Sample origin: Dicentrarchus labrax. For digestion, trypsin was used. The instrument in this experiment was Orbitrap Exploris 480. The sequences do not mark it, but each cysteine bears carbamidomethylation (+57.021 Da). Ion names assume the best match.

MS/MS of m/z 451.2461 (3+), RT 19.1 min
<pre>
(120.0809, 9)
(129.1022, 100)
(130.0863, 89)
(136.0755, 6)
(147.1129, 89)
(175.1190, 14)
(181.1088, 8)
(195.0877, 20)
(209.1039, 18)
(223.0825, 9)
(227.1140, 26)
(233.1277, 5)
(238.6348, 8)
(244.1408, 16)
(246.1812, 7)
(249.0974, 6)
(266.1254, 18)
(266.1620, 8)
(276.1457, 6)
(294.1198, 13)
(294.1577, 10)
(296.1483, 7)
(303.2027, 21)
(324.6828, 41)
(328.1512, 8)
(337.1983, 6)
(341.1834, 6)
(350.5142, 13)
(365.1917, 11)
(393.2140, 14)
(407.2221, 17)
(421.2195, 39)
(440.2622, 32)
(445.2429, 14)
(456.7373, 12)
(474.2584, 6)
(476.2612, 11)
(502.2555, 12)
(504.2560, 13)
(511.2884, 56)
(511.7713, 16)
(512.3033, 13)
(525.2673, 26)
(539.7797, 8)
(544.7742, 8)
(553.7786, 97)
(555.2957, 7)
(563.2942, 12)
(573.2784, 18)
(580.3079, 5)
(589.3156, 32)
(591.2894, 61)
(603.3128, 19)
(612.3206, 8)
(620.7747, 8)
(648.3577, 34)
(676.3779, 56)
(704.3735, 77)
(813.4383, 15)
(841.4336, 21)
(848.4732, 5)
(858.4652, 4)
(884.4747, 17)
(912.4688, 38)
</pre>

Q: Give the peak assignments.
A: {"y1+ +K": 147.11, "y2+ +V": 246.18, "y3+ +G": 303.20, "y4+ +H": 440.26, "y6+ +HA": 648.36, "y6++": 324.68, "y8+ +SI": 848.47, "b2+ +SR": 244.14, "b4+ +PY": 504.26, "b5+ +S": 591.29, "b5++": 296.15, "b6+ +I": 704.37, "b7+ +H": 841.43, "b7++": 421.22, "b8+ +A": 912.47, "b8++": 456.74, "b9++ +H": 525.27, "b10++ +G": 553.78, "b11++ +V": 603.31, "y1-H2O+": 129.10, "y1-NH3+": 130.09, "b2-NH3+": 227.11, "b5-H2O+": 573.28, "b10-H2O++": 544.77, "a4+": 476.26, "a5+": 563.29, "a6+": 676.38, "a7+": 813.44, "a8+": 884.47, "prec-H2O+++": 445.24, "int HA-CO": 181.11, "int HG": 195.09, "int HA": 209.10, "int AHG": 266.13, "int HGV": 294.16, "int AHGV": 365.19, "imm. Y": 136.08}

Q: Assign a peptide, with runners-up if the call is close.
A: {"SRPYSIHAHGVK": "almost certain, 99%"}

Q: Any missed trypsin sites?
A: No missed sites.

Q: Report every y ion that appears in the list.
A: y1, y2, y3, y4, y6 and y8.